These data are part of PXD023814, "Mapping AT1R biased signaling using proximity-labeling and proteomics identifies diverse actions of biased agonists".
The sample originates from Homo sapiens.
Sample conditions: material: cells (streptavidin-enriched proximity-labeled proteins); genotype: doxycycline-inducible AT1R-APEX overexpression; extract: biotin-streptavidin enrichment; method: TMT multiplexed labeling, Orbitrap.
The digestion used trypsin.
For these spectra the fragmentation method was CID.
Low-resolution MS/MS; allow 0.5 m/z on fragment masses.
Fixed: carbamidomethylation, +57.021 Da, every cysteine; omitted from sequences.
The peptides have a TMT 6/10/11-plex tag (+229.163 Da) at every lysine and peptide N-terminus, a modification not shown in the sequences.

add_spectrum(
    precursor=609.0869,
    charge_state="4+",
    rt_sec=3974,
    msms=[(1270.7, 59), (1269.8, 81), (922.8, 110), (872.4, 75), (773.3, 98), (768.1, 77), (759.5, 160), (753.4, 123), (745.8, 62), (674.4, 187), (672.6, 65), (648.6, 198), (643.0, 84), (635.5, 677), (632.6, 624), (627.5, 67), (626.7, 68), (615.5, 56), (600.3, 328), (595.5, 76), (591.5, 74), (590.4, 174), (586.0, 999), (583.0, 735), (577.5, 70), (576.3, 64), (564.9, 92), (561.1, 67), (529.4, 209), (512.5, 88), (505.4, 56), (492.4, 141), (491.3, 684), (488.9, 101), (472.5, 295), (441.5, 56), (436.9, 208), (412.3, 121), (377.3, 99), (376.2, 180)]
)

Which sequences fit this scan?
SPTDEIANLVPSVQYVDK
Est. probability: 99%

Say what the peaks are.
b9(2+) (586.0), y8(2+) (583.0), y2 (491.3), b10(2+) (635.5), y9(2+) (632.6), b7(2+) (472.5), b8(2+) (529.4), b6(2+) (436.9), y1 (376.2), y3 (590.4), b5 (759.5), y2 M+1 (492.4), y4 (753.4), b15(2+) (922.8), b10 (1269.8), b13-18(2+) (768.1), b6 (872.4), y3 M+1 (591.5), y11(2+) (745.8), b10 M+1 (1270.7), y5(2+) (441.5)

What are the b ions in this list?
b5, b6, b7, b8, b9, b10 and b15.